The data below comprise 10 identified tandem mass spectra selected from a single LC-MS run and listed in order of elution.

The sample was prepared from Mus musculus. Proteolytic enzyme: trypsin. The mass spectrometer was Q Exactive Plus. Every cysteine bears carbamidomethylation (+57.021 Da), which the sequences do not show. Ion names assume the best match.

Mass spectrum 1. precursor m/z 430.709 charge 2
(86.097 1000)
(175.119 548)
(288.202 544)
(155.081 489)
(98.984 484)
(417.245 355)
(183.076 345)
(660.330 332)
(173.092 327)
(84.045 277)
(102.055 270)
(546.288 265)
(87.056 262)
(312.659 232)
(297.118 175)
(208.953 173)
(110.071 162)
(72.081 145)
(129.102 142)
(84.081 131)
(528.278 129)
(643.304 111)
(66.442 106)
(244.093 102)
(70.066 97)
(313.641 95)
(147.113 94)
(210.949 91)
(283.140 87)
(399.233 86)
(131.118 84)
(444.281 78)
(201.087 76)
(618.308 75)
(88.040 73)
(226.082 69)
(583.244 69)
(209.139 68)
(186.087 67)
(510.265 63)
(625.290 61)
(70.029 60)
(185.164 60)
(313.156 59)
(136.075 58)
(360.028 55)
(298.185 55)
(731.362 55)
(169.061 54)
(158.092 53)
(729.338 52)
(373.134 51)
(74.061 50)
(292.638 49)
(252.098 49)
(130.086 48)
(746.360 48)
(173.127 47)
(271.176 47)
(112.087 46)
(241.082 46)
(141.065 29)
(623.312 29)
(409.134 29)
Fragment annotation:
immonium E-H2O: 84.045
immonium L/I: 86.097
immonium N: 87.056
a1+: 102.055
immonium R-NH3: 112.087
y1-NH3+: 158.092
a2+: 173.092
y1+: 175.119
b2-H2O+: 183.076
int. AN: 186.087
b2+: 201.087
int. NE-H2O: 226.082
int. NE: 244.093
y2-NH3+: 271.176
y2+: 288.202
b3-H2O+: 297.118
int. NEE: 373.134
y3-H2O+: 399.233
y3+: 417.245
y4-H2O+: 528.278
y4+: 546.288
y5-NH3+: 643.304
y5+: 660.330
y6+: 731.362
Candidates:
1) EANEELR: confident
PTMs: none
Chemical formula: C34H57N11O15
Order taken from the database: none

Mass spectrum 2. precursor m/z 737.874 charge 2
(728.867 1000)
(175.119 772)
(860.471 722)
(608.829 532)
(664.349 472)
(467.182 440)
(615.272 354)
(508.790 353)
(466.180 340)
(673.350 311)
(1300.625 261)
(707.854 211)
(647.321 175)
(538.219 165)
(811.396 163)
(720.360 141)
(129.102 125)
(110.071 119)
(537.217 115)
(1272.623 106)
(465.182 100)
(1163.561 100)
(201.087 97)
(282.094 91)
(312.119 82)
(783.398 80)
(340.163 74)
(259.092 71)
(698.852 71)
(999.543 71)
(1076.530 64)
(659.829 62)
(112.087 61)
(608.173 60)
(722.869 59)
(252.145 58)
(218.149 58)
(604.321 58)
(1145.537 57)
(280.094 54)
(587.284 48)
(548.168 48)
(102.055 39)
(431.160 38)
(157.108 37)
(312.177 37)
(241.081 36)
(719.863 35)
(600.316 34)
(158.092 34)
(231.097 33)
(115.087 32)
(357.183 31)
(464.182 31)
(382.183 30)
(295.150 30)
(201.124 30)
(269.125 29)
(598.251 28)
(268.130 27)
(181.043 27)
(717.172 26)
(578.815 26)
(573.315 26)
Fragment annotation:
a1+: 102.055
immonium H: 110.071
immonium R-NH3: 112.087
y1-H2O+: 157.108
y1-NH3+: 158.092
y1+: 175.119
int. EA: 201.087
a2+: 231.097
b2-H2O+: 241.081
b2+: 259.092
y2-NH3+: 295.150
b3-H2O+: 312.119
y2+: 312.177
y3-NH3+: 382.183
y9++: 508.790
y10++: 573.315
b5-NH3+: 598.251
y11-NH3++: 600.316
y11++: 608.829
b5+: 615.272
y6-NH3+: 647.321
y6+: 664.349
y12++: 673.350
prec-H2O++: 728.867
a7+: 783.398
b7+: 811.396
y8+: 860.471
y9-NH3+: 999.543
b10+: 1076.530
b11+: 1163.561
a12+: 1272.623
b12+: 1300.625
Candidates:
1) EEAERPVPPASHR: confident
PTMs: none
Chemical formula: C62H99N21O21
Order taken from the database: P6-V7, P8-A10

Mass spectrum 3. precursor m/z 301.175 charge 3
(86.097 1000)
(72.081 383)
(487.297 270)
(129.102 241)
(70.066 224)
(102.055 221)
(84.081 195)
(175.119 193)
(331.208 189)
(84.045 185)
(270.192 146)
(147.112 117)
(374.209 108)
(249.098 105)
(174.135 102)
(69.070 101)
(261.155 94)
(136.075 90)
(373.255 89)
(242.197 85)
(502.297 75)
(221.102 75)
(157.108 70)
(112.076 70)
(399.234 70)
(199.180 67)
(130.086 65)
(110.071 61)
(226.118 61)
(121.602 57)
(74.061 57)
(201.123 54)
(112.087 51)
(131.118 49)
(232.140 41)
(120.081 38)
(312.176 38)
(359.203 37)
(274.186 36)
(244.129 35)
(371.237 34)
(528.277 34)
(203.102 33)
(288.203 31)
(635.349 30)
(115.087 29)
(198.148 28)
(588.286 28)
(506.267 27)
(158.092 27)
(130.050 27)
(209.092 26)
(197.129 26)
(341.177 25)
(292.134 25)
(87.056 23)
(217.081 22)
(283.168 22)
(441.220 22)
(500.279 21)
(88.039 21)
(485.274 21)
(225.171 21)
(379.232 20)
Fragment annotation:
y1++: 74.061
immonium E-H2O: 84.045
immonium K-NH3: 84.081
immonium L/I: 86.097
immonium N: 87.056
immonium E: 102.055
immonium R-NH3: 112.087
y1-H2O+: 129.102
y1-NH3+: 130.086
y1+: 147.112
a2+: 242.197
y2-NH3+: 244.129
y2+: 261.155
b2+: 270.192
b5-H2O++: 312.176
a3+: 371.237
b3+: 399.234
y4-H2O+: 485.274
a4+: 500.279
b4+: 528.277
Candidates:
1) RIEELNK: fairly confident
PTMs: none
Chemical formula: C38H68N12O13
Order taken from the database: R1-I2

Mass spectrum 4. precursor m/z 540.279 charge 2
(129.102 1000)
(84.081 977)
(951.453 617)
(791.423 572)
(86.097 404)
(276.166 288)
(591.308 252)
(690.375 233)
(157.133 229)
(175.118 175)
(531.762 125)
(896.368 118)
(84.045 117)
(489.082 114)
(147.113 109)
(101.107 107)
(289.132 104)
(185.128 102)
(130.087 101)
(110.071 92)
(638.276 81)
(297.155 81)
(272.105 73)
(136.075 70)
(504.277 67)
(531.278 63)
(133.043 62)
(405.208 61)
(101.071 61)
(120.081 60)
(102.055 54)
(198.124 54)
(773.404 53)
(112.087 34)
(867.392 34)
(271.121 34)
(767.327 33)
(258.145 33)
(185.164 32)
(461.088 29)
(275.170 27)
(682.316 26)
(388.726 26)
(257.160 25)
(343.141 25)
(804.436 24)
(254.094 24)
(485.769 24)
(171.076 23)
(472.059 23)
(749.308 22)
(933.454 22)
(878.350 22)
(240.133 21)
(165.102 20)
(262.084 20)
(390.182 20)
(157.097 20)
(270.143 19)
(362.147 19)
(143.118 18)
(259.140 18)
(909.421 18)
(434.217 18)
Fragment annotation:
immonium E-H2O: 84.045
immonium K-NH3: 84.081
a1+: 101.107
immonium E: 102.055
immonium R-NH3: 112.087
immonium C(cam): 133.043
y1+: 175.118
y2-NH3+: 259.140
b2-H2O+: 271.121
b2-NH3+: 272.105
y2+: 276.166
b2+: 289.132
b3+: 390.182
y3+: 405.208
y4+: 504.277
prec-H2O++: 531.278
prec-NH3++: 531.762
y5+: 591.308
y6+: 690.375
y7+: 791.423
y8+: 951.453
Candidates:
1) KCTVSVETR: confident
PTMs: only the fixed ones
Chemical formula: C43H78N14O16S
Order taken from the database: none

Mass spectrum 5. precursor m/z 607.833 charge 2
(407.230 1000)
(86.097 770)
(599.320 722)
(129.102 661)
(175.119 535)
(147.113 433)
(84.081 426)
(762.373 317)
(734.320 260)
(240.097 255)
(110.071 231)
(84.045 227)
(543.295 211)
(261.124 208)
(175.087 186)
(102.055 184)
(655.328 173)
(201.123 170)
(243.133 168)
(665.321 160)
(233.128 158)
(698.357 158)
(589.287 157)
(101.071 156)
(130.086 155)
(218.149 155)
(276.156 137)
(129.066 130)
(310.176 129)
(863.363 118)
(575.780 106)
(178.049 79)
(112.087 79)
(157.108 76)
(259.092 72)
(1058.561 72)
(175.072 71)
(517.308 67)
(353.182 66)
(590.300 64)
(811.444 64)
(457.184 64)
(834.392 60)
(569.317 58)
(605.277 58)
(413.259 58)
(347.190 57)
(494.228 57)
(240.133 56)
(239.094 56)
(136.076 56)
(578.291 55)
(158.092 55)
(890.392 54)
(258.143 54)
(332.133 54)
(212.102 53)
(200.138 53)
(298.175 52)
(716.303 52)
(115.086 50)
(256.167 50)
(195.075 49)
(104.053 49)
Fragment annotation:
immonium E-H2O: 84.045
immonium L/I: 86.097
immonium Q: 101.071
immonium E: 102.055
immonium R-NH3: 112.087
y1-H2O+: 157.108
y1-NH3+: 158.092
y1+: 175.119
b5-H2O++: 276.156
y4+: 517.308
b5+: 569.317
prec-NH3++: 599.320
b6+: 698.357
b7+: 811.444
y9+: 1058.561
Candidates:
1) RGNIQEIQTR: confident
PTMs: none
Chemical formula: C49H87N19O17
Order taken from the database: G2-Q5, Q8-T9

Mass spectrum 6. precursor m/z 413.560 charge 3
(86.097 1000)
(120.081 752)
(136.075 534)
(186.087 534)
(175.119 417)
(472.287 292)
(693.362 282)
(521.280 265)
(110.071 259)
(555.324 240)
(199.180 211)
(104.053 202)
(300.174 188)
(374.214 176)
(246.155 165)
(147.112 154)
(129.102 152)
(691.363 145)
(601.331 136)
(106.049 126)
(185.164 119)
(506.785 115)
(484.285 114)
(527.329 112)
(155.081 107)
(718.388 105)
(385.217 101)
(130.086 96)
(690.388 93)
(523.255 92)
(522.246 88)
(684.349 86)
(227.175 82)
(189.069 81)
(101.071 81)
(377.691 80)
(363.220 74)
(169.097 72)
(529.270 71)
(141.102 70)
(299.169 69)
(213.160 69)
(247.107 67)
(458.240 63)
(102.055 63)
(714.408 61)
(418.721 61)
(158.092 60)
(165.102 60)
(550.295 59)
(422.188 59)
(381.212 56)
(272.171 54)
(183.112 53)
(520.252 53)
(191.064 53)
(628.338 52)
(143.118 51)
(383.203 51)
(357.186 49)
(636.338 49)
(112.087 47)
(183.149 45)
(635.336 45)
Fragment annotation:
immonium L/I: 86.097
immonium Q: 101.071
immonium R-NH3: 112.087
immonium F: 120.081
immonium Y: 136.075
y1-NH3+: 158.092
y1+: 175.119
y2+: 246.155
y3-NH3+: 357.186
y3+: 374.214
b3+: 385.217
b4+: 484.285
y4+: 521.280
a5+: 527.329
b5+: 555.324
y5+: 684.349
a6+: 690.388
b6+: 718.388
Candidates:
1) IRDVAYFQAR: confident
PTMs: none
Chemical formula: C56H87N17O15
Order taken from the database: I1-D3

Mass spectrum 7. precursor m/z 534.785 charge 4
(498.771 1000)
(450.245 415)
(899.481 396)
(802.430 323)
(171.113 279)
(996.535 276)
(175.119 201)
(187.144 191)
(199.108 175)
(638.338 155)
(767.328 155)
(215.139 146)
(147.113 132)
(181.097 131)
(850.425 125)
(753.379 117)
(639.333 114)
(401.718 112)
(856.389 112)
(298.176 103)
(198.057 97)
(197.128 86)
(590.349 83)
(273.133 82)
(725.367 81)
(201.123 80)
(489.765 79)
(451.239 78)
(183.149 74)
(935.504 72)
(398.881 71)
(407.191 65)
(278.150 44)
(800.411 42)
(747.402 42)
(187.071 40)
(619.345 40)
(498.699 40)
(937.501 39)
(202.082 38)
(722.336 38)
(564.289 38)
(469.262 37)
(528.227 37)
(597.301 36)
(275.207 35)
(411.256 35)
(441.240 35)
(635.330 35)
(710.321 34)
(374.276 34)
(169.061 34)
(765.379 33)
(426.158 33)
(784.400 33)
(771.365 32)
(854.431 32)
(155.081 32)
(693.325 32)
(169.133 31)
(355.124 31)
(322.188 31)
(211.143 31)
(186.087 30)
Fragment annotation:
y1+: 147.113
int. GE-H2O: 169.061
int. PT-CO: 171.113
int. PT-H2O: 181.097
int. AN: 186.087
int. GE: 187.071
a2+: 187.144
b2-H2O+: 197.128
int. PT: 199.108
b2+: 215.139
y2+: 275.207
b3-H2O+: 298.176
y3+: 374.276
y11+++: 398.881
y7++: 401.718
int. PPPD: 407.191
b4-H2O+: 411.256
y8-H2O++: 441.240
y8++: 450.245
y9-H2O++: 489.765
y9++: 498.771
int. PDSEV: 528.227
y5+: 590.349
y15-NH3++: 753.379
b8+: 800.411
y7+: 802.430
y17++: 854.431
y8+: 899.481
y9+: 996.535
Candidates:
1) LTTLANGEAAPTPPPDSEVKK: confident
PTMs: none
Chemical formula: C93H154N24O33
Order taken from the database: L1-T2, T3-L4, A5-E8, P11-T12, P15-D16, S17-E18

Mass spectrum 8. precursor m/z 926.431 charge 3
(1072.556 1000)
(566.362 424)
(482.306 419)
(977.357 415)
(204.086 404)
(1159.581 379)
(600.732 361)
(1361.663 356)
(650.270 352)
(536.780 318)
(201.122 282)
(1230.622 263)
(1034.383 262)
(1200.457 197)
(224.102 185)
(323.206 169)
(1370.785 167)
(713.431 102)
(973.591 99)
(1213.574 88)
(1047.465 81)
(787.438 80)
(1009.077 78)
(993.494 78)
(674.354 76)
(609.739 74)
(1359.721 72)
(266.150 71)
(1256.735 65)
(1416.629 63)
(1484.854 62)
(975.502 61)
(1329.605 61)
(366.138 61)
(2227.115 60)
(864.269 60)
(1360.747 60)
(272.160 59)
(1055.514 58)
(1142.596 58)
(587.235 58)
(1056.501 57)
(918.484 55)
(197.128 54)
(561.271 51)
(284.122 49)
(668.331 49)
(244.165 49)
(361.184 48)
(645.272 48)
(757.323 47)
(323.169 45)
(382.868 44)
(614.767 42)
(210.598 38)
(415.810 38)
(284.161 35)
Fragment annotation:
int. LS: 201.122
int. PSV-H2O: 266.150
int. PSV: 284.161
y10++: 536.780
b11-H2O++: 600.732
b11++: 609.739
b12-H2O++: 650.270
y6+: 674.354
y7+: 787.438
b7+: 864.269
y8+: 918.484
y9+: 975.502
b8+: 977.357
b9+: 1034.383
y10-NH3+: 1055.514
y10+: 1072.556
y11+: 1159.581
b11-H2O+: 1200.457
y12+: 1230.622
y13+: 1361.663
Candidates:
1) SM[Oxidation]DHFDDIGPSVVMASPGMIQNGLSR: fairly confident
PTMs: oxidation on M2
Chemical formula: C116H185N33O40S3
Order taken from the database: S1-D7, P10-S11, Q21-R26

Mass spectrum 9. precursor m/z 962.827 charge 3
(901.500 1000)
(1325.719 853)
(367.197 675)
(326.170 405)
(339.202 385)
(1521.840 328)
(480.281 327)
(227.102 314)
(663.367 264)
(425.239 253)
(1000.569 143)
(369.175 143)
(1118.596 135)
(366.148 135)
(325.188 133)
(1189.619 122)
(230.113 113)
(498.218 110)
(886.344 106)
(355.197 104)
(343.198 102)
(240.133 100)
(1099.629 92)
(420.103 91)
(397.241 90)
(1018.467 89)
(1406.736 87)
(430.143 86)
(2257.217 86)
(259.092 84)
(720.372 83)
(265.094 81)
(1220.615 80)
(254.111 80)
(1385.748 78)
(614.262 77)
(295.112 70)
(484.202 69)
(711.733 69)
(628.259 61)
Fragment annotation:
int. EP: 227.102
int. PAA: 240.133
b3+: 254.111
int. EE: 259.092
int. PVQ: 325.188
int. EPV: 326.170
a4+: 339.202
b4+: 367.197
int. PAAE: 369.175
int. VPEV: 425.239
b5+: 480.281
int. PAAEE: 498.218
y12++: 663.367
y8+: 901.500
y9+: 1000.569
b11-H2O+: 1018.467
y10+: 1099.629
y12+: 1325.719
y14+: 1521.840
Candidates:
1) [Gln->pyro-Glu]-QAALLGSEDPAAEEPVPEVVPVQVETTK: fairly confident
PTMs: cyclisation to pyroglutamate on the N-terminus
Chemical formula: C127H204N30O46
Order taken from the database: Q1-A3, G6-E14, P15-V16, P17-E18, P21-K28
Likely co-fragmented peptide: TQLASWSDPTEETGPVAGILDTETLEK (3+), giving b2+ 230.113, b3+ 343.198, y6+ 720.372, y10+ 1118.596, y13+ 1385.748

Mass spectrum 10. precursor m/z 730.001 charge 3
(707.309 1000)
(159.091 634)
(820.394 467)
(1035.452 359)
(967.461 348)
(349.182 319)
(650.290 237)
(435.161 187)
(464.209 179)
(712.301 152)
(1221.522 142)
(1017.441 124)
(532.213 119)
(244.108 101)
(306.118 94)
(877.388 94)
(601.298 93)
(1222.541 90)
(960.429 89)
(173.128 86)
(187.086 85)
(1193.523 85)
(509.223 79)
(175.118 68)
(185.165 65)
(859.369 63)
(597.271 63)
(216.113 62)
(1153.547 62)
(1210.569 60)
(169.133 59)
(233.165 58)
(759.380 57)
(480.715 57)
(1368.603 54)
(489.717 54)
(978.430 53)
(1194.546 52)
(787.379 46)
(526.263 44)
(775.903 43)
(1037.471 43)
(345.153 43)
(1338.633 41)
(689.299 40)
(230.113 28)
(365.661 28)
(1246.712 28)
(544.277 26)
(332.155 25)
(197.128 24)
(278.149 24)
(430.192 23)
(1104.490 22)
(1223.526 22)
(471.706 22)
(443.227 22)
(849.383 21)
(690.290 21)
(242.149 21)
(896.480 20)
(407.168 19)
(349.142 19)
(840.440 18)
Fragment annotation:
immonium W: 159.091
y1+: 175.118
int. GW-CO: 216.113
int. GW: 244.108
b3+: 306.118
y3-NH3+: 332.155
y6-H2O++: 345.153
y3+: 349.182
b7++: 365.661
a4+: 407.168
b8-H2O++: 430.192
b4+: 435.161
int. PPTF: 443.227
y4+: 464.209
b9-H2O++: 480.715
b9++: 489.717
b10-H2O++: 509.223
b5+: 532.213
int. PPTFT: 544.277
y10-NH3++: 597.271
int. PPTFTG: 601.298
y5+: 650.290
y6-H2O+: 689.299
y6+: 707.309
b7-H2O+: 712.301
y7+: 820.394
a8+: 849.383
b8-H2O+: 859.369
b8+: 877.388
y8+: 967.461
b9+: 978.430
b10-H2O+: 1017.441
b10+: 1035.452
y9+: 1153.547
y10+: 1210.569
b11+: 1221.522
b12+: 1368.603
Candidates:
1) [Gln->pyro-Glu]-QGHEPPTFTGWFLGWDSSR: confident
PTMs: cyclisation to pyroglutamate on the N-terminus
Chemical formula: C102H134N26O29
Order taken from the database: Q1-H3, P6-T7